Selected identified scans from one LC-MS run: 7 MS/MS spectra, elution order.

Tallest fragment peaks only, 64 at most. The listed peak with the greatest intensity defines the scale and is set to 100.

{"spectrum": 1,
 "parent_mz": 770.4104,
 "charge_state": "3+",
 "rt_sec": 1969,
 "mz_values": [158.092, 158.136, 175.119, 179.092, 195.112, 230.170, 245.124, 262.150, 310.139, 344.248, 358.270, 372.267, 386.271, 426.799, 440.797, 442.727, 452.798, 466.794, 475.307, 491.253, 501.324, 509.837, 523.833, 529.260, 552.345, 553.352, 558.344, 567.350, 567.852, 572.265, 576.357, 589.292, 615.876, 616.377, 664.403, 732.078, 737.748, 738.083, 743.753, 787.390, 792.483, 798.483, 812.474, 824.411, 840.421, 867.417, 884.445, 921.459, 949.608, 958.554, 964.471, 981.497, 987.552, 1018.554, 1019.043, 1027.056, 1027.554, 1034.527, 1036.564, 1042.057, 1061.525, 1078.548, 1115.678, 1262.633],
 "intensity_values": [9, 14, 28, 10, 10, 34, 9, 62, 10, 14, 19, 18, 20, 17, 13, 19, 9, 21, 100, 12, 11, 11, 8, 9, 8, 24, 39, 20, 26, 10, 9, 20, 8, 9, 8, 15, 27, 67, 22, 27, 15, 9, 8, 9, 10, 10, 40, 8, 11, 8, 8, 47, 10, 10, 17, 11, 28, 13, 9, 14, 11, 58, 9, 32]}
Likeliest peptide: (+229.16)-RK(+229.16)HS(+79.97)PSPPPPTPTESR - 0.99
Calculated monoisotopic mass: 2308.2095 Da; Stretches of unproven order: P5-S6, P10-T11, P12-E14
Peak identities:
- y1, 175.119
- y2, 262.150
- y5, 589.292
- y7, 787.390
- y8, 884.445
- y8(2+), 442.727
- y9, 981.497
- y9(2+), 491.253
- y10, 1078.548
- y12, 1262.633
- b1, 386.271
- b2(2+), 372.267
- b3(2+), 440.797
- y1-NH3, 158.092
- y2-NH3, 245.124
- y5-NH3, 572.265
- y8-NH3, 867.417
- y9-NH3, 964.471
- y10-NH3, 1061.525
- b4-H3PO4, 949.608
- b4-H3PO4(2+), 475.307
- b5-H3PO4(2+), 523.833
- b6-H3PO4(2+), 567.350
- b7-H3PO4(2+), 615.876
- b8-H3PO4(2+), 664.403
- p-H3PO4(3+), 737.748
- int. PP, 195.112
- whole tag, 230.170
- b6-H3PO4(2+)+i, 567.852
- b7-H3PO4(2+)+i, 616.377
- p-H3PO4(3+)+i, 738.083

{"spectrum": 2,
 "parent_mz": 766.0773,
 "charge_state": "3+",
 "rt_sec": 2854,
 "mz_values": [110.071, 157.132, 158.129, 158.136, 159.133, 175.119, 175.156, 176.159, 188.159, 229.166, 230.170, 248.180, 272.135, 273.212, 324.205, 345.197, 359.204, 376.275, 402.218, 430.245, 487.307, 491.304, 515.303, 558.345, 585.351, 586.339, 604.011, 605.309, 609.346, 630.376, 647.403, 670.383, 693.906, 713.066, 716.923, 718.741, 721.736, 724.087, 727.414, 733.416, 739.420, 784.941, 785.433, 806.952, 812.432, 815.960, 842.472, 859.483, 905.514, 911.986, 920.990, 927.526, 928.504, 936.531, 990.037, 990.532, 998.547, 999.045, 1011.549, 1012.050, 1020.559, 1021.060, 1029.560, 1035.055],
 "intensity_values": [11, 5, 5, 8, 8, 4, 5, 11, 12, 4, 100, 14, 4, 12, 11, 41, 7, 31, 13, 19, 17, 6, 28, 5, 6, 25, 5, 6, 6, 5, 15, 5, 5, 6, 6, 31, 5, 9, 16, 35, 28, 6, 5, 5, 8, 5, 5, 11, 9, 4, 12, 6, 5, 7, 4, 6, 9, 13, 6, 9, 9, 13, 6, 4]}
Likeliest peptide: (+229.16)-DGLAPEK(+229.16)TS(+79.97)PDRDK(+229.16) - 0.95
Calculated monoisotopic mass: 2295.2080 Da; Stretches of unproven order: P5-E6, T8-S9, P10-D11
Peak identities:
- y1, 376.275
- y2, 491.304
- y3, 647.403
- y3(2+), 324.205
- y5, 859.483
- y5(2+), 430.245
- b1, 345.197
- b2, 402.218
- b3, 515.303
- b4, 586.339
- b6, 812.432
- b7(2+), 585.351
- y3-NH3, 630.376
- y6-H3PO4, 928.504
- y7-H3PO4, 1029.560
- y8-H3PO4(2+), 693.906
- y10-H3PO4(2+), 806.952
- y13-H3PO4(2+), 927.526
- b9-H3PO4(2+), 670.383
- b13-H3PO4(2+), 911.986
- a3, 487.307
- a4, 558.345
- p-H3PO4(3+), 733.416
- int. DR, 272.135
- whole tag, 230.170

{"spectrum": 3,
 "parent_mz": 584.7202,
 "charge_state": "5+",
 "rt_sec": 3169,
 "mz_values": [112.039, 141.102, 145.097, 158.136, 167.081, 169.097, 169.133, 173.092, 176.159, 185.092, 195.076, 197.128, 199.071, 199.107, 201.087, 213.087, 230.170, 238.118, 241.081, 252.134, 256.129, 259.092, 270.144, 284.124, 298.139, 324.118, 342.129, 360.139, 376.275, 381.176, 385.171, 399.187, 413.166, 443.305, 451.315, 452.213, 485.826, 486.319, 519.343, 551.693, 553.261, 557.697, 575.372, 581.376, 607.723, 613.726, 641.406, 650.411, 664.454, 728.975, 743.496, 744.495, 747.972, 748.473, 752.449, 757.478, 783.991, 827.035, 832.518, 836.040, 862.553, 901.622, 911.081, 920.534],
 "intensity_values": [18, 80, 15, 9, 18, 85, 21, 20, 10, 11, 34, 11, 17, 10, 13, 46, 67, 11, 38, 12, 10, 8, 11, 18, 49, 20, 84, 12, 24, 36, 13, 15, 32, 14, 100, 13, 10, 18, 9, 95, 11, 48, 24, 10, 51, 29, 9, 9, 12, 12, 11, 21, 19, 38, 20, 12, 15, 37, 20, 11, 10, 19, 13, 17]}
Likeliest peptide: (+42.01)-SETAPAETATPAPVEK(+229.16)S(+79.97)PAK(+229.16)K(+229.16) - 0.99
Calculated monoisotopic mass: 2918.5611 Da; Stretches of unproven order: S1-E2, A4-S17, P18-K20
Peak identities:
- y1, 376.275
- y4, 901.622
- y4(2+), 451.315
- b2, 259.092
- b3, 360.139
- y5-H3PO4(2+), 485.826
- y6-H3PO4(2+), 664.454
- y7-H3PO4(2+), 728.975
- y9-H3PO4(2+), 827.035
- y10-H3PO4(2+), 862.553
- y11-H3PO4(2+), 911.081
- b2-H2O, 241.081
- b3-H2O, 342.129
- b4-H2O, 413.166
- int. TAP-H2O, 252.134
- int. TAP, 270.144
- int. PAE, 298.139
- int. ETAP, 399.187
- whole tag, 230.170

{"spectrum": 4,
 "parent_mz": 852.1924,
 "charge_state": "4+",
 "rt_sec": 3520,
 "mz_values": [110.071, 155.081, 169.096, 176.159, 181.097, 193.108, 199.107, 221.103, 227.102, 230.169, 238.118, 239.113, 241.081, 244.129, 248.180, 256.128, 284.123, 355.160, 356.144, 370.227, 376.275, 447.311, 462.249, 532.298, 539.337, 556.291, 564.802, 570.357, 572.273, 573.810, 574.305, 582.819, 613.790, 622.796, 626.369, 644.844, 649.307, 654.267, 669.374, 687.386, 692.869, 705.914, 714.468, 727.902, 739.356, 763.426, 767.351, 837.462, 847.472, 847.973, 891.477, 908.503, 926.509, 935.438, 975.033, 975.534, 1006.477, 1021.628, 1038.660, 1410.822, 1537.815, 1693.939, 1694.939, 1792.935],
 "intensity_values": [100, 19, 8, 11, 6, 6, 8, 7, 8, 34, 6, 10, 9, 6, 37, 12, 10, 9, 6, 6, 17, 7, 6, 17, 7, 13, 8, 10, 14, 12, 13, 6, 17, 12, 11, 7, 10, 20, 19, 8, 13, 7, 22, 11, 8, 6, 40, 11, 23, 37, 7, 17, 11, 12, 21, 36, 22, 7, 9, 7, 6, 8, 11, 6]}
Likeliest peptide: (+229.16)-S(+79.97)AGELPAAHTAAAPGTPGEAAETPARPGLAK(+229.16) - 0.99
Calculated monoisotopic mass: 3404.7495 Da; Stretches of unproven order: S1-E4, P6-A7, G15-T16, P17-E19, A20-E22, P24-R26, P27-L29
Peak identities:
- y1, 376.275
- y2, 447.311
- y5, 714.468
- y8, 1038.660
- y9(2+), 570.357
- y12, 1410.822
- y12(2+), 705.914
- y15, 1693.939
- y15(2+), 847.472
- y17(2+), 926.509
- y18(2+), 975.033
- b4, 654.267
- b5, 767.351
- b7, 935.438
- b8, 1006.477
- b9(2+), 572.273
- b10(2+), 622.796
- y8-NH3, 1021.628
- y10-NH3(2+), 626.369
- b2-H3PO4, 370.227
- b4-H3PO4, 556.291
- b5-H3PO4, 669.374
- b7-H3PO4, 837.462
- b8-H3PO4, 908.503
- b10-H3PO4(2+), 573.810
- b10-H2O(2+), 613.790
- b11-H2O(2+), 649.307
- b12-H3PO4(2+), 644.844
- a5, 739.356
- int. PG, 155.081
- int. PA, 169.096
- int. TP-H2O, 181.097
- int. TP, 199.107
- int. HT-H2O, 221.103
- int. PGT-H2O, 238.118
- int. HT, 239.113
- int. TAA, 244.129
- int. PGT, 256.128
- int. PGE, 284.123
- int. PGEA, 355.160
- imm H, 110.071
- whole tag, 230.169
- y15(2+)+i, 847.973
- y18(2+)+i, 975.534
- y15+i, 1694.939

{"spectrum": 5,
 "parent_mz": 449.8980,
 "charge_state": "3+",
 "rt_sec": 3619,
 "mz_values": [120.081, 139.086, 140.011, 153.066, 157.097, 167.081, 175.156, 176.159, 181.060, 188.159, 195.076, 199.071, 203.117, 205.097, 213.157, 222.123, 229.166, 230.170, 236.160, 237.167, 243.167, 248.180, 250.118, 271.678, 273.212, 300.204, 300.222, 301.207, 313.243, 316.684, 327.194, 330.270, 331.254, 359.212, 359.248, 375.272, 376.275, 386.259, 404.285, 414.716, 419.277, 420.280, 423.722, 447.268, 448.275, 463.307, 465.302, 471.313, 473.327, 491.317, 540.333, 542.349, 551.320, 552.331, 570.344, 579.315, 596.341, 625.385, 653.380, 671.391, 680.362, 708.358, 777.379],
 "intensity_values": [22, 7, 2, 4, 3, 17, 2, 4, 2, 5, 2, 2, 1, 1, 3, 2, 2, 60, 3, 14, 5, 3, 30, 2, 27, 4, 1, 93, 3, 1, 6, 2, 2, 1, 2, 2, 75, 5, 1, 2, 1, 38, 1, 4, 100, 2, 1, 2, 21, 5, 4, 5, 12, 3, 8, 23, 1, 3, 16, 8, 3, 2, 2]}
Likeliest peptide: (+229.16)-AFMES(+79.97)PK(+229.16) - 0.99
Calculated monoisotopic mass: 1346.6711 Da; Stretches of unproven order: none
Peak identities:
- y1, 376.275
- y2, 473.327
- y2(2+), 237.167
- b1, 301.207
- b2, 448.275
- b3, 579.315
- b4, 708.358
- y1-NH3, 359.248
- y3-H3PO4, 542.349
- y3-H3PO4(2+), 271.678
- y4-H3PO4, 671.391
- b5-H3PO4, 777.379
- a1, 273.212
- a2, 420.280
- a3, 551.320
- a4, 680.362
- imm F, 120.081
- whole tag, 230.170

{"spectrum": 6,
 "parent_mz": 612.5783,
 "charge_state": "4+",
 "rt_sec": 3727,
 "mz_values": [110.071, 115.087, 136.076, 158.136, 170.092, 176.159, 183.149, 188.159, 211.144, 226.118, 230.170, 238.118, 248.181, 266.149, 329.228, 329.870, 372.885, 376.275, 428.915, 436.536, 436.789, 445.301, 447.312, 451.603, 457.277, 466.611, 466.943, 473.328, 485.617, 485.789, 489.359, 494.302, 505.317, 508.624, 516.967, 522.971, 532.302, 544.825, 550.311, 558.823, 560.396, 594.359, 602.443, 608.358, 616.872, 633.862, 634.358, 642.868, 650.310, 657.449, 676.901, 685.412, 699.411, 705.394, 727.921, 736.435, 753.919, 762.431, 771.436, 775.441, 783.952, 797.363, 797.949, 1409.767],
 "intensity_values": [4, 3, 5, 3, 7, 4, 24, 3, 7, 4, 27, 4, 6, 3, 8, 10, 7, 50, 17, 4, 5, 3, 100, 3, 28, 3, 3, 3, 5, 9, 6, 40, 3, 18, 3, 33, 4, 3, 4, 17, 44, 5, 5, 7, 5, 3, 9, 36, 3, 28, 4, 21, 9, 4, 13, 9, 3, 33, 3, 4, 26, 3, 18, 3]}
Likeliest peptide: (+229.16)-RK(+229.16)EDEVS(+79.97)IGS(+79.97)APLAK(+229.16) - 0.99
Calculated monoisotopic mass: 2446.2842 Da; Stretches of unproven order: R1-E3, S7-A11
Peak identities:
- y1, 376.275
- y2, 447.312
- y3, 560.396
- y4, 657.449
- y4(2+), 329.228
- b3(2+), 436.789
- b4(2+), 494.302
- b4(3+), 329.870
- b5(2+), 558.823
- b5(3+), 372.885
- b6(2+), 608.358
- b4-NH3(2+), 485.789
- b5-NH3(2+), 550.311
- b7-H3PO4(2+), 642.868
- b8-H3PO4(2+), 699.411
- b9-H3PO4(2+), 727.921
- int. PL-CO, 183.149
- int. PL, 211.144
- whole tag, 230.170

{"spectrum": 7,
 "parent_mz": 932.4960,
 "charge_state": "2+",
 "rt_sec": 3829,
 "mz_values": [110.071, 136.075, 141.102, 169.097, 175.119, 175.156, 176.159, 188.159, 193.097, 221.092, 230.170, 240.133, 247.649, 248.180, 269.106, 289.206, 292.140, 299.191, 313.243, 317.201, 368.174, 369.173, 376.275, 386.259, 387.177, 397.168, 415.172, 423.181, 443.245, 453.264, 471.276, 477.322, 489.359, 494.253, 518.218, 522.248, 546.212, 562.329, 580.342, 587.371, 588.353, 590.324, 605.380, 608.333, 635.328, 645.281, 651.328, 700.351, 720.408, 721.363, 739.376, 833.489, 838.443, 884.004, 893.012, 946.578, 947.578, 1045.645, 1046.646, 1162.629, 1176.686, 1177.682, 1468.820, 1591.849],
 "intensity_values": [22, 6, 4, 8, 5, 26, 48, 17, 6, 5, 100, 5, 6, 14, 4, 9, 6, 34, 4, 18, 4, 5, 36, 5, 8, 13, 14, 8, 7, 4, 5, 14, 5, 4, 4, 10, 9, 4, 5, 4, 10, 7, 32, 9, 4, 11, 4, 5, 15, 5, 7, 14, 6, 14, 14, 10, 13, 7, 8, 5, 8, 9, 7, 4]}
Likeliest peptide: (+229.16)-S(+79.97)PGHMVILDQTK(+229.16) - 0.99
Calculated monoisotopic mass: 1862.9731 Da; Stretches of unproven order: P2-H4
Peak identities:
- y1, 376.275
- y2, 477.322
- y3, 605.380
- y4, 720.408
- y5, 833.489
- y6, 946.578
- y7, 1045.645
- y8, 1176.686
- b1, 397.168
- y3-H2O, 587.371
- y3-NH3, 588.353
- b3-H3PO4, 453.264
- b4-H3PO4, 590.324
- b5-H3PO4, 721.363
- a1, 369.173
- int. PGH, 292.140
- int. HMV, 368.174
- int. PGHM, 423.181
- int. PGHMV, 522.248
- int. PGHMVI, 635.328
- imm H, 110.071
- whole tag, 230.170
- y7+i, 1046.646
- y8+i, 1177.682

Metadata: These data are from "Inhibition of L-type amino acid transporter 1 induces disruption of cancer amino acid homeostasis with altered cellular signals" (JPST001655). The sample analysed here came from Homo sapiens. The sample: material: biliary tract cancer cells; strain: KKU-213; time: 30 min; extract: Fe(III)-IMAC phosphopeptide enrichment. Enzyme used for proteolysis: trypsin. Mass spectrometer used: Q Exactive.